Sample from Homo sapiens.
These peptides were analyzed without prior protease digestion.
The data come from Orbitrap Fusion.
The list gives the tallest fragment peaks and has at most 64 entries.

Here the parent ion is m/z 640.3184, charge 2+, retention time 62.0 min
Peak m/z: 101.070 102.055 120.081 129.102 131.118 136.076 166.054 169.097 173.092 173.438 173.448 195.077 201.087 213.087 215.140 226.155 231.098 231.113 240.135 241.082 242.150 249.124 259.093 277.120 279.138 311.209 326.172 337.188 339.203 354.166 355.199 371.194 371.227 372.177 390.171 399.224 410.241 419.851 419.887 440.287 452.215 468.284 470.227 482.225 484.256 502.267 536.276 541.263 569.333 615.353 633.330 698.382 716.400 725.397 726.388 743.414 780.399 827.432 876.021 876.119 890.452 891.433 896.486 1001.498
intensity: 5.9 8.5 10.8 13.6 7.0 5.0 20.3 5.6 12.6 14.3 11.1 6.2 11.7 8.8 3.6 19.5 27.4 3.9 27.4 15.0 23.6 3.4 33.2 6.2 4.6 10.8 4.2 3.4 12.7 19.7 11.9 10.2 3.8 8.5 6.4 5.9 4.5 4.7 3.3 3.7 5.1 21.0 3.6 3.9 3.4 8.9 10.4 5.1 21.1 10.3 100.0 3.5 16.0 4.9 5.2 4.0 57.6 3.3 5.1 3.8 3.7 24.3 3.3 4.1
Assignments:
101.070 → imm. Q
102.055 → a1
120.081 → imm. F
166.054 → y1
215.140 → y2-CH4SO
226.155 → PK internal
231.098 → a2
241.082 → b2-H2O
242.150 → LQ internal
259.093 → b2
279.138 → y2
337.188 → PKE-H2O internal
354.166 → b3-H2O
355.199 → PKE internal
371.194 → ELQ internal
371.227 → KEL internal
372.177 → b3
390.171 → y3-H2O
468.284 → PKEL internal
482.225 → b4-H2O
502.267 → y8-H2O++
536.276 → y4
569.333 → y5-CH4SO
633.330 → y5
716.400 → y6-CH4SO
780.399 → y6
890.452 → y7-H2O
891.433 → y7-NH3
1001.498 → b8
Best match: EELQFPKELM(ox) - 0.99
Elemental formula: C57H90N12O19S
Monoisotopic mass: 1278.6166 Da
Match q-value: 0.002
Source protein: Protein spire homolog 1 (SPIRE1, Q08AE8)
Protein positions: 684-693
Protein's organism: Homo sapiens
Precursor neutral mass: 1278.622 Da
Residues whose order the peaks leave open: K7-E8